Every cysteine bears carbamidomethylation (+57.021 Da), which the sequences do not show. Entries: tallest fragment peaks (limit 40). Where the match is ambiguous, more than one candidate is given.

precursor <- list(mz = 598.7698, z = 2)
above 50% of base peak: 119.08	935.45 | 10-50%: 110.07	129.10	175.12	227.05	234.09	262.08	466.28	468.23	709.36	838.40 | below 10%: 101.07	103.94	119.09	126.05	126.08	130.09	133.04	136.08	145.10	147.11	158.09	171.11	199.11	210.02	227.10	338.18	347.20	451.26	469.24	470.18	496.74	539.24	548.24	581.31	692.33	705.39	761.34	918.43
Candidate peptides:
  TCPEQDKYR 99%
PTMs: only the fixed ones
Calculated monoisotopic mass: 1195.5292 Da
Precursor mass error: -3.4 ppm
Share of listed intensity explained: 61%
Backbone bonds with an ion: 8 of 8
From protein: Myeloperoxidase (MPO, P05164)
Taxon: Homo sapiens
Neutral mass: 1195.525 Da
Fragment ions:
  101.07 imm(Q)
  133.04 imm(C(cam))
  136.08 imm(Y)
  158.09 y1-17
  175.12 y1
  199.11 int PE-28
  227.10 int PE
  234.09 a2
  262.08 b2
  338.18 y2
  466.28 y3
  468.23 y7^2
  470.18 int PEQD
  539.24 y8-18^2
  548.24 y8^2
  581.31 y4
  692.33 y5-17
  709.36 y5
  761.34 int PEQDKY
  838.40 y6
  918.43 y7-17
  935.45 y7

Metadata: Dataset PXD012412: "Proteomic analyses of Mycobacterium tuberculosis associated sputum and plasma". Species listed for the study: Mycobacterium tuberculosis and Homo sapiens. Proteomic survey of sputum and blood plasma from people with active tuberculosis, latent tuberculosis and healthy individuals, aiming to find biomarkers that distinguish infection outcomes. Recorded for this sample: extract: FASP tryptic digest. Proteolysis: trypsin. For these measurements the instrument was Q Exactive and fragmentation was done by HCD.